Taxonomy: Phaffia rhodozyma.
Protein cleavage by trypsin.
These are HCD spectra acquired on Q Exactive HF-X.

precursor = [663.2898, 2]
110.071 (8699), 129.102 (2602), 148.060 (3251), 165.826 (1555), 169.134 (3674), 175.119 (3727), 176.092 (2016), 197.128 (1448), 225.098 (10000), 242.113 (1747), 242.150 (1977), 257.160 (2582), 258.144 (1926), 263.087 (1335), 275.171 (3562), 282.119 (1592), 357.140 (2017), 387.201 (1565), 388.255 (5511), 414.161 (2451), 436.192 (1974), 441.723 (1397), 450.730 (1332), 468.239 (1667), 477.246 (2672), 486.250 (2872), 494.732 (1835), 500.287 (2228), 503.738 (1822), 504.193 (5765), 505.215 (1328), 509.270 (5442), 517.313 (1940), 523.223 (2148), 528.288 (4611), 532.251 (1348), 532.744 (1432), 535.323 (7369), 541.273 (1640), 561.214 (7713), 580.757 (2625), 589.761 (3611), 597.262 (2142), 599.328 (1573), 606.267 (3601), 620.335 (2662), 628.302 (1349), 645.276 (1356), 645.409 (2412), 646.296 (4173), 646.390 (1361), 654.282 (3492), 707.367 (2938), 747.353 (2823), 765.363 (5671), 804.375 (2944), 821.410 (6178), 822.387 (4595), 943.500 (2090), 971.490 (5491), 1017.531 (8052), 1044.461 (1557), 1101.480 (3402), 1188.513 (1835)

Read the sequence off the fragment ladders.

A neutral mass of 1324.565 Da follows from the precursor at m/z 663.2898 with charge 2+.

y-ion ladder, read starting at the C-terminus, from H2O plus a proton (19.018):
y1 148.060: +129.042 = E
y2 263.087: +115.027 = D
y 504.193: +241.106 = an unresolved gap
y 561.214: +57.021 = G
y 1044.461: +483.247 = an unresolved gap
y 1101.480: +57.019 = G
y 1188.513: +87.033 = S
From the end of the y ladder to the whole peptide (MH+): 137.06 = H

b ladder, starting at 1.007 for a proton, read from the N-terminus:
b2 225.098: +224.091 = possibly H + S
b3 282.119: +57.021 = G
b5 436.192: +154.073 = possibly G + P
b6 523.223: +87.031 = S
b 765.363: +242.140 = possibly E + L/I, or K + N
b 822.387: +57.024 = G

The steps fix HSG{154.073}S{242.140}G{241.106}DE, where a mass stands for residues that they leave open.

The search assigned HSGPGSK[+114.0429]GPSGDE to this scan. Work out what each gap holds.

154.073 Da is PG, whose residues add up to 154.074.
242.140 Da is K[+114.0429], whose residues add up to 242.138.
241.106 Da is PSG, whose residues add up to 241.106.
Whole peptide: calculated 1324.564 Da, measured 1324.565.

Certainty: very strong, 99%
Fragment ions:
148.06 → y1+
263.09 → y2+
504.19 → y5+
561.21 → y6+
1044.46 → y10+
1101.48 → y11+
1188.51 → y12+
225.10 → b2+
282.12 → b3+
436.19 → b5+
523.22 → b6+
765.36 → b7+
822.39 → b8+
503.74 → b10++
532.25 → b11++
589.76 → b12++
505.22 → b6-H2O+
747.35 → b7-H2O+
804.38 → b8-H2O+
494.73 → b10-H2O++
580.76 → b12-H2O++
654.28 → p-H2O++
242.11 → internal-SGP
357.14 → internal-PSGD
387.20 → internal-GSK[+114.0429]
541.27 → internal-PGSK[+114.0429]G
110.07 → immonium H